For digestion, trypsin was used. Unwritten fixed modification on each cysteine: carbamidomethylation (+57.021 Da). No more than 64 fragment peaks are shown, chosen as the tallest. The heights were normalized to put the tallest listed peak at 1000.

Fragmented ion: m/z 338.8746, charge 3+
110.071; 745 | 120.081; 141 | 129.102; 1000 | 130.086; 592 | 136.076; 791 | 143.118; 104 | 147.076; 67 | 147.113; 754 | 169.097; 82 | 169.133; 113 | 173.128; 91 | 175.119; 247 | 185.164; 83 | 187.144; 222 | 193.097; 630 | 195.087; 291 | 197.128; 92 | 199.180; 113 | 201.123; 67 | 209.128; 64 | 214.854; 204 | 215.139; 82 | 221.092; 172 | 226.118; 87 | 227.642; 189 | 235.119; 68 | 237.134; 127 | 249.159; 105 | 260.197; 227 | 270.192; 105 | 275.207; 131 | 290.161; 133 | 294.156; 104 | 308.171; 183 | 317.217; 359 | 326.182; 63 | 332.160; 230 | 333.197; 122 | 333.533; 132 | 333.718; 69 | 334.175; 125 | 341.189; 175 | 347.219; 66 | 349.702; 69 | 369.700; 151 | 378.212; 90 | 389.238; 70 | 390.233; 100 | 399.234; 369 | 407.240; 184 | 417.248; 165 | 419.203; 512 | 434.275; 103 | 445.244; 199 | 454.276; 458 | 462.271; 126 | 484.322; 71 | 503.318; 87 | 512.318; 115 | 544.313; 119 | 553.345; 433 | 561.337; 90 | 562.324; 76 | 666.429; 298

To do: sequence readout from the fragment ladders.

The precursor m/z of 338.8746 at charge 3+ translates to a neutral mass of 1013.602 Da.

In the y series, reading runs from the C-terminus and begins at water plus a proton (19.018):
y1 147.113: +128.095 = K
y2 260.197: +113.084 = L/I
y3 317.217: +57.020 = G
y4 454.276: +137.059 = H
y5 553.345: +99.069 = V
y6 666.429: +113.084 = L/I
Interval from the last y ion to the full peptide (MH+): 348.18 = residues not identified by this step

With a proton (1.007) as the starting point, the b ladder from the N-terminus reads:
b? 462.271: +461.264 = residues not identified by this step
b? 561.337: +99.066 = V

So far the sequence reads [gap 348.18]LVHGLK, with masses in place of the unread parts. L is written for L/I.

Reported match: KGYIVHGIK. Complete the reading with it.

Gap 348.18 -> KGY (348.180)
Peptide mass: 1013.602 Da (calculated).

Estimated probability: 99%
Annotation: imm H at 110.07 | y1-H2O at 129.10 | y1-NH3 at 130.09 | imm Y at 136.08 | y1 at 147.11 | b2-NH3 at 169.10 | internal GY-CO at 193.10 | internal HG at 195.09 | internal GY at 221.09 | y4^2+ at 227.64 | internal VH at 237.13 | y2 at 260.20 | internal VHG at 294.16 | internal HGI at 308.17 | y3 at 317.22 | b3-NH3 at 332.16 | prec-NH3^3+ at 333.20 | prec-NH3^3+ isotope at 333.53 | y6^2+ at 333.72 | internal GYI at 334.18 | b6-NH3^2+ at 341.19 | b6^2+ at 349.70 | b7-NH3^2+ at 369.70 | b7^2+ at 378.21 | internal IVHG at 407.24 | a4 at 434.28 | b4-NH3 at 445.24 | y4 at 454.28 | b4 at 462.27 | b5-NH3 at 544.31 | y5 at 553.35 | b5 at 561.34 | y6 at 666.43